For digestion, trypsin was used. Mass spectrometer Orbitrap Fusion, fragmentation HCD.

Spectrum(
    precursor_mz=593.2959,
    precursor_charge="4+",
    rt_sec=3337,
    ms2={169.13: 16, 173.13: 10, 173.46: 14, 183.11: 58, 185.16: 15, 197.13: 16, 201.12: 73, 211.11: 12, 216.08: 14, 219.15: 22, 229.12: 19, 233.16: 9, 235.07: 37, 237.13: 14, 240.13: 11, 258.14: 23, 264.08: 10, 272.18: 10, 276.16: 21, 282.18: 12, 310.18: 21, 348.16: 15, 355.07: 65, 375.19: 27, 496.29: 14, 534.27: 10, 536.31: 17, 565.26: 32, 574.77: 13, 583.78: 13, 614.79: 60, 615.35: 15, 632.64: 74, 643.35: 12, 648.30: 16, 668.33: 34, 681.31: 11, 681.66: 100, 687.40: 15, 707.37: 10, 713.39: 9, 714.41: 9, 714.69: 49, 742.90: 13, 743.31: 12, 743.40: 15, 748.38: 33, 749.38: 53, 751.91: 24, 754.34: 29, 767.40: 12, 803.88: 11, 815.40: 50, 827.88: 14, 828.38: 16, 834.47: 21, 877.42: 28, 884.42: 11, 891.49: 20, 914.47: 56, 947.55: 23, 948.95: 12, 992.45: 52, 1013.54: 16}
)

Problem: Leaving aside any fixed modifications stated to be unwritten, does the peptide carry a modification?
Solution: Negative.

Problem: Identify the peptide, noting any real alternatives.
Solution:
* EVVFGIRPEDVHDEPDFIEK: confident, 99%

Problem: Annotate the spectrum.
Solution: {"276.16": "y2", "536.31": "y4", "748.38": "y6", "992.45": "y8", "565.26": "y9^2", "614.79": "y10^2", "632.64": "y16^3", "681.66": "y17^3", "714.69": "y18^3", "229.12": "b2", "258.14": "y2-H2O", "211.11": "b2-H2O", "310.18": "b3-H2O", "201.12": "a2", "496.29": "internal-IRPE"}

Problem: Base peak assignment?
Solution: m/z 681.66 = y17^3; the last 17 residues (FGIRPEDVHDEPDFIEK), charge 3+.

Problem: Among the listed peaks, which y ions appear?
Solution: y2, y4, y6, y8, y9, y10, y16, y17 and y18.

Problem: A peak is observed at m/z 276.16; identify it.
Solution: The annotation at m/z 276.16 is y2, which stands for the last 2 residues (EK), charge 1+.

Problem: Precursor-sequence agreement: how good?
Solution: Computed m/z 593.2958, giving +0.2 ppm error.